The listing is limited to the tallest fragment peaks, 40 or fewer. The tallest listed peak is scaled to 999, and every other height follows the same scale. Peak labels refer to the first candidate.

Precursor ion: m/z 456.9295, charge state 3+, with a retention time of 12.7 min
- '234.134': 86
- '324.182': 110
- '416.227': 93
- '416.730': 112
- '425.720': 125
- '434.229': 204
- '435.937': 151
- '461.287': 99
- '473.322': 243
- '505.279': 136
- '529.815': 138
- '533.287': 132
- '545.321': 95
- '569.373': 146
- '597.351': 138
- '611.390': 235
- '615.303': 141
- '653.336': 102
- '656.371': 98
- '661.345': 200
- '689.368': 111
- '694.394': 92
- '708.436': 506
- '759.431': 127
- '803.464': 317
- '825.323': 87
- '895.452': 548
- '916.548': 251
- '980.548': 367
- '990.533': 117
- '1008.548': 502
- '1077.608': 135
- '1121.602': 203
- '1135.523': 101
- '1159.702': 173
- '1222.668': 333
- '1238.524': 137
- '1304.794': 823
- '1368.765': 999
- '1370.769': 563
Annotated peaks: 461.29 = internal PHLL; 533.29 = b4; 597.35 = b5-CH4SO; 611.39 = y5; 661.35 = b5; 708.44 = y6; 895.45 = b7; 980.55 = a8; 990.53 = b8-H2O; 1008.55 = b8; 1222.67 = b10
Potential peptides: {"RKTM[Oxidation]QPHLLTK": 0.99}
Modifications: oxidation on M4; Formula: C59H105N19O16S; Monoisotopic mass: 1367.7707 Da; Precursor mass error: -3.0 ppm; Bonds covered: 6 of 10; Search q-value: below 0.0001; Organism: Homo sapiens

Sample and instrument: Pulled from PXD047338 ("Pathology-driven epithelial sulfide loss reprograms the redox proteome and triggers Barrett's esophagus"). The material is from Homo sapiens. The sample: material: esophageal biopsy. Proteolysis: trypsin. The mass spectrometer was timsTOF Pro 2.